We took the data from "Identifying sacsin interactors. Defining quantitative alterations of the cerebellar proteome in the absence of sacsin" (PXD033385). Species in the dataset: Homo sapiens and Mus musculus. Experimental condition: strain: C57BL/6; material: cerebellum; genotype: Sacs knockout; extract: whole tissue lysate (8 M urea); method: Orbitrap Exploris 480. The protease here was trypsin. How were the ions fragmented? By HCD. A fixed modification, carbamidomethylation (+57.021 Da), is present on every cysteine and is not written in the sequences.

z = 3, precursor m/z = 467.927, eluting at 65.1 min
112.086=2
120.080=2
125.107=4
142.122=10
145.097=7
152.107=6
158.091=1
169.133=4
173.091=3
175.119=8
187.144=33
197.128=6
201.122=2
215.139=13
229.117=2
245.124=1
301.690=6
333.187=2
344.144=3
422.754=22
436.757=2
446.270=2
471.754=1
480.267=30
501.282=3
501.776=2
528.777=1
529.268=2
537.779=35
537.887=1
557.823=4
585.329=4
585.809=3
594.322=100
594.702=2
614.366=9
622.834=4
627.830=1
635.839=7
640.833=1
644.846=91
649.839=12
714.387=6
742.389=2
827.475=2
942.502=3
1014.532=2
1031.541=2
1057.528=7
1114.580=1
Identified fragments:
y1 +R 175.119
y3 +AS 333.187
y4 +L 446.270
y5 2+ +R 301.690
y7 2+ +IE 422.754
y8 2+ +D 480.267
y9 2+ +D 537.779
y10 2+ +L 594.322
y11 2+ +T 644.846
b2 +LT 215.139
y1-NH3 158.091
y2-NH3 245.124
y6-NH3 714.387
y7-NH3 827.475
y8-NH3 942.502
y8-NH3 2+ 471.754
y9-NH3 1057.528
y9-H2O 2+ 528.777
y9-NH3 2+ 529.268
y10-NH3 2+ 585.809
y11-H2O 2+ 635.839
b2-H2O 197.128
a2 187.144
LD-CO internal 201.122
LD internal 229.117
LDD internal 344.144
imm(R-NH3) 112.086
Match: LTLDDIERLASR
Reliability: 99%
PTMs: none | Formula: C59H104N18O21 | Intensity explained: 82% | Backbone bonds with an ion: 9 of 11 | Observed mass: 1400.759 Da | Residues the ladder does not order: I6-E7, A10-S11